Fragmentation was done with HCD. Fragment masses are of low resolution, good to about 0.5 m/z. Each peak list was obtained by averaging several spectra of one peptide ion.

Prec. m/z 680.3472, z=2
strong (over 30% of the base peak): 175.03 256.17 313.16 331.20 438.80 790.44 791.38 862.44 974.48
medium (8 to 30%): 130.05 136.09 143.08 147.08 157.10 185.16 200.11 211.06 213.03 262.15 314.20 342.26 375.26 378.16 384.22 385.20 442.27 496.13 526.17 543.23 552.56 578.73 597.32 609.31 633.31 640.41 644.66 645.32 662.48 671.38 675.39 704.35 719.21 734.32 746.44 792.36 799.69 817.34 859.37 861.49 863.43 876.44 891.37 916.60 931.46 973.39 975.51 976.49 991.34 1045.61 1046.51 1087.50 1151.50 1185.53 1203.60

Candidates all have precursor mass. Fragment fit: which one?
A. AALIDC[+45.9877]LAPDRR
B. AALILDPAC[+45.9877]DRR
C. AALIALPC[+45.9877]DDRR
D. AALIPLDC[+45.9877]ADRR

A - AALIDC[+45.9877]LAPDRR. Matching the b and y ions to the spectrum gives 16 for A, 11 for B, 11 for C and 10 for D.

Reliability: 99%
Fragment ions: 143.08 -> b2, 157.10 -> y1-H2O, 175.03 -> y1, 256.17 -> b3, 313.16 -> y2-H2O, 331.20 -> y2, 438.80 -> y7 2+, 526.17 -> y4-NH3, 543.23 -> y4, 597.32 -> y5-NH3, 609.31 -> y10 2+, 633.31 -> b6, 671.38 -> parent-H2O 2+, 746.44 -> b7, 817.34 -> b8, 859.37 -> y7-NH3, 876.44 -> y7, 973.39 -> y8-H2O, 991.34 -> y8, 1087.50 -> y9-NH3, 1185.53 -> b11